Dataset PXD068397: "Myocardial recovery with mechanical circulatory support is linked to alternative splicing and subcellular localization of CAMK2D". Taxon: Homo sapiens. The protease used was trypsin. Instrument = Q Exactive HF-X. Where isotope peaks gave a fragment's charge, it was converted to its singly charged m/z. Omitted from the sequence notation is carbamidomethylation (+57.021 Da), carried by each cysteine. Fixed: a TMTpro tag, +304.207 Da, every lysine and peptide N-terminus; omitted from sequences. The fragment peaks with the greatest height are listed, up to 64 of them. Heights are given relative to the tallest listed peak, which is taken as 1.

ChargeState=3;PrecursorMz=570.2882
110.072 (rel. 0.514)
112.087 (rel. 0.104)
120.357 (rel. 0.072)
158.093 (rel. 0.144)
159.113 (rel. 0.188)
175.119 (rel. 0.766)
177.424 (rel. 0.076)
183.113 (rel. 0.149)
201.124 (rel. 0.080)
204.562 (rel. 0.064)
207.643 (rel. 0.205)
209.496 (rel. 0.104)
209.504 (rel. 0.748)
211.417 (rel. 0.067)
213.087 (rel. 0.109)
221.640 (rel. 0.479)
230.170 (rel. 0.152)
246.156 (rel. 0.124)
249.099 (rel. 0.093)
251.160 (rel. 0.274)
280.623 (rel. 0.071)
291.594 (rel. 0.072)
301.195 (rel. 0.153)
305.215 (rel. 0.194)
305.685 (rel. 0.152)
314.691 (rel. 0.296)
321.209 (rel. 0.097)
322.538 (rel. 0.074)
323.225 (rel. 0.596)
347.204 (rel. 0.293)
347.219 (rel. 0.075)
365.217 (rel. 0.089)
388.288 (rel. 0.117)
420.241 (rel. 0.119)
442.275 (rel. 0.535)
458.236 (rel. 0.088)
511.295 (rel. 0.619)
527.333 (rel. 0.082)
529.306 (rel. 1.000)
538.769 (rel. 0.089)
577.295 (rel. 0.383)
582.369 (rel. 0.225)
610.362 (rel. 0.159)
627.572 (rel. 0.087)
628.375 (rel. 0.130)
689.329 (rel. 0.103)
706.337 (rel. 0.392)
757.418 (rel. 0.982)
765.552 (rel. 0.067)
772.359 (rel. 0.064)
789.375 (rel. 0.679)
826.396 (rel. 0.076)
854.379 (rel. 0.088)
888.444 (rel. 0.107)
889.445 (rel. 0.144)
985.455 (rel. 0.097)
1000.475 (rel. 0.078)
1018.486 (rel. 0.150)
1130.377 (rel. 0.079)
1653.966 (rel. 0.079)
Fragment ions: y1 (175.119) | y2 (246.156) | y3 (347.204) | y5 (577.295) | y6 (706.337) | b1 (442.275) | b1++ (221.640) | b2 (529.306) | b3 (628.375) | b3++ (314.691) | b4 (757.418) | y1-NH3 (158.093) | y4-H2O (458.236) | y7-CH4SO (789.375) | y8-CH4SO (888.444) | b2-H2O (511.295) | b3-H2O (610.362) | b3-H2O++ (305.685) | imm H (110.072) | imm R-NH3 (112.087) | intact tag (305.215)
Call: HSVEVM(+15.99)ETETAR [99%]
Chemical formula: C64[13C]7H118N18[15N]2O26S
Calculated monoisotopic mass: 1707.8422 Da
Error: +0.3 ppm
Intensity explained: 60%
Bond coverage: 9 of 11
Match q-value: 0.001
Taxon: Homo sapiens
Specificity: one end was not made by the enzyme
Order taken from the database: V5-M6, T8-E9